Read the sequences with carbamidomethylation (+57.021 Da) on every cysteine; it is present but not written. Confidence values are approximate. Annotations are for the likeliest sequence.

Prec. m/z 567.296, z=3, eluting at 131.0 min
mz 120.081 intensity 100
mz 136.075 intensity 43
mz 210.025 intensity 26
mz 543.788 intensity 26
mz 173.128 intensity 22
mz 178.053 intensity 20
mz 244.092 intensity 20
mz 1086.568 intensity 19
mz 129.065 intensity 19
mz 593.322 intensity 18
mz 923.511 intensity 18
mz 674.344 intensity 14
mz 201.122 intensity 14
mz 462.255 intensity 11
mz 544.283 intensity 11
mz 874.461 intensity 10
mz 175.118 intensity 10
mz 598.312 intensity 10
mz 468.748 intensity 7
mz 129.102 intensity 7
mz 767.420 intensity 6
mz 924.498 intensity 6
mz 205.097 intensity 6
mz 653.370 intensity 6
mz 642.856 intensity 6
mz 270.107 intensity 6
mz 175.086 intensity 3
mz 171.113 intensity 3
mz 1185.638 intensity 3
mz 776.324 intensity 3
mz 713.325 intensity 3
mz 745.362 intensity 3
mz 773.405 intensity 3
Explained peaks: 175.118 -> y1 +R, 653.370 -> y5, 767.420 -> y6 +N, 923.511 -> y8 +GV, 462.255 -> y8²⁺, 1086.568 -> y9 +Y, 543.788 -> y9²⁺, 1185.638 -> y10 +V, 593.322 -> y10²⁺, 642.856 -> y11²⁺ +V, 129.065 -> b2 +GA, 244.092 -> b3 +D, 173.128 -> int TV-CO, 201.122 -> int TV, 136.075 -> Imm-Y
Peptide: GADATVVYGVNHDILR (0.99)
Molecular formula: C74H118N22O24
Backbone bonds with an ion: 9 of 15
From protein: Glyceraldehyde-3-phosphate dehydrogenase (gapA, Q88P44)
Order not shown by the fragments: G1-A2, A4-T5, G9-V10, H12-L15

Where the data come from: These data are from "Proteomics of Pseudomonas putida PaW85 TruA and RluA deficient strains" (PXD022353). The sample material stems from Pseudomonas putida KT2440. The sample: strain: PaW85 (KT2440 isogenic); material: whole cells; genotype: truA deletion; medium: M9 glucose + casamino acids; time: mid-log phase. Digestion of the proteins employed trypsin. MS used: LTQ Orbitrap XL.